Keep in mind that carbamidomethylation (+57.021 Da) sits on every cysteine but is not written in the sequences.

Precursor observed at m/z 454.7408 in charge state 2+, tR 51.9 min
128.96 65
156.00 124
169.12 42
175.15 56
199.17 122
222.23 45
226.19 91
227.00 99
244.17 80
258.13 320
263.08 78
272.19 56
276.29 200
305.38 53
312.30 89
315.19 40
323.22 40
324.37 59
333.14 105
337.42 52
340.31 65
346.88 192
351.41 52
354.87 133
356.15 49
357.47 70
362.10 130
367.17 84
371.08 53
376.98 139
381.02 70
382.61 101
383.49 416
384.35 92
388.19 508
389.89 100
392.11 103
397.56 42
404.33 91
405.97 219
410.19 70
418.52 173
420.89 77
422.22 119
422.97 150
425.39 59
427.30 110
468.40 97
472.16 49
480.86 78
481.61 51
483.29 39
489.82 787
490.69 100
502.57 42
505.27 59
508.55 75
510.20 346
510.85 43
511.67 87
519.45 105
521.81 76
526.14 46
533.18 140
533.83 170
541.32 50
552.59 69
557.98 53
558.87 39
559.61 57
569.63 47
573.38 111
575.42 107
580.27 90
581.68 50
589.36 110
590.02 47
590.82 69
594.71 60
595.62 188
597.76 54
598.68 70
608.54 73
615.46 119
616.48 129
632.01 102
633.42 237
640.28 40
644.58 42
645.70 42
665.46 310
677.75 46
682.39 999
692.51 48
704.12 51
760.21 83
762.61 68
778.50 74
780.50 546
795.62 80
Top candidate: ILYENEK
Probability correct: 0.70
Not ruled out: LLFSDGEK 0.10; other 0.20
Another sequence also explains some of the peaks.
Measured neutral mass: 907.467 Da
Peak annotations under the best match:
* 682.39 = y5
* 633.42 = b5
* 276.29 = y2
* 199.17 = a2
* 615.46 = b5-H2O
* 519.45 = b4 or y4

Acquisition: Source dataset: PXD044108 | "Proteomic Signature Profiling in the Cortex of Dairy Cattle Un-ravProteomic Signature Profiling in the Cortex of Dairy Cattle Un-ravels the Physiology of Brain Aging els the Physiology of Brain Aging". Derived from Bos taurus. Experimental condition: material: brain cortex; health: healthy; treatment: adult (7-12 years). Proteins were cut into peptides with trypsin. The mass spectrometer used was LTQ Orbitrap, with CID as the fragmentation method. Fragment masses are of low resolution, good to about 0.5 m/z.